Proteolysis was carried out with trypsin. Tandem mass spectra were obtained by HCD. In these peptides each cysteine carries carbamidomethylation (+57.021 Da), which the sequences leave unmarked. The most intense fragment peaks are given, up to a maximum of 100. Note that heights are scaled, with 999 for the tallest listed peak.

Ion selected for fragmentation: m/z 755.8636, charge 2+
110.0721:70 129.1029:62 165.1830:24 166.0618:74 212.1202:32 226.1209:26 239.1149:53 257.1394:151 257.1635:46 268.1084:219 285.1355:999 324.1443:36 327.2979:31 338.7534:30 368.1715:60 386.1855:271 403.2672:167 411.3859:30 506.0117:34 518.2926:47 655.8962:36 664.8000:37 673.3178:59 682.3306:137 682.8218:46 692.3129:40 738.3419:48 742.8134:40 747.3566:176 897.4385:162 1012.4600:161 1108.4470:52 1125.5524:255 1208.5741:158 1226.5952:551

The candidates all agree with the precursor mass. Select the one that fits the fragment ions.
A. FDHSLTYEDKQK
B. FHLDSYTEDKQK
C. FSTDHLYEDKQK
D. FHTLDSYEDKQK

Result: D, FHTLDSYEDKQK. b and y ions that find a matching peak: 5 for A, 7 for B, 5 for C and 11 for D.

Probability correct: 99%
What each peak is:
Imm-H	110.07
y1-H2O	129.10
HT internal	239.11
a2	257.14
y2-H2O	257.16
b2	285.14
b3-H2O	368.17
b3	386.19
y3	403.27
y4	518.29
y11-H2O 2+	673.32
y11 2+	682.33
b11 2+	682.82
prec-NH3 2+	747.36
y7	897.44
y8	1012.46
b9	1108.45
y9	1125.55
y10-H2O	1208.57
y10	1226.60